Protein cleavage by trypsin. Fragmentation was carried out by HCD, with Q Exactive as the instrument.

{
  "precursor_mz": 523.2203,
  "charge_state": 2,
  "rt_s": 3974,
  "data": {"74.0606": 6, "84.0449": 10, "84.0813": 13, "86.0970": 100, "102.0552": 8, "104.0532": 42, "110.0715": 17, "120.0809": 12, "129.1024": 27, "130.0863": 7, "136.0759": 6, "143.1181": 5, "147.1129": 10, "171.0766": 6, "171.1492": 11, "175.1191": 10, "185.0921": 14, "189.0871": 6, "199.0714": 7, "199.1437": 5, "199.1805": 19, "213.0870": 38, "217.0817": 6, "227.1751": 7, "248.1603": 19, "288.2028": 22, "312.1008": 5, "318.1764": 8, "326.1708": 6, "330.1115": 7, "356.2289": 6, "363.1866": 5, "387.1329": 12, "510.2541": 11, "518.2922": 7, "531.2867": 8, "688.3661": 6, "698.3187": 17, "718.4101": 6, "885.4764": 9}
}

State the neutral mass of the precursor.
Evaluating 2 × (m/z − 1.00728) gives 1044.426 Da.

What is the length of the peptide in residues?
9 residues.

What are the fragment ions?
Imm-M (104.05), y1-H2O (129.10), y2 (248.16), y6 (698.32), Imm-K-NH3 (84.08), b4-H2O (387.13), Imm-F (120.08), y4 (510.25), Imm-E-H2O (84.04), y1 (147.11), a1 (102.06), b2-H2O (199.07), b3-H2O (330.11), y1-NH3 (130.09), Imm-T (74.06), b2 (217.08), a2 (189.09), y3 (363.19)

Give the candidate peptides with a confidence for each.
ESMGMFDTK
Estimated confidence: secure
Other contenders: none in contention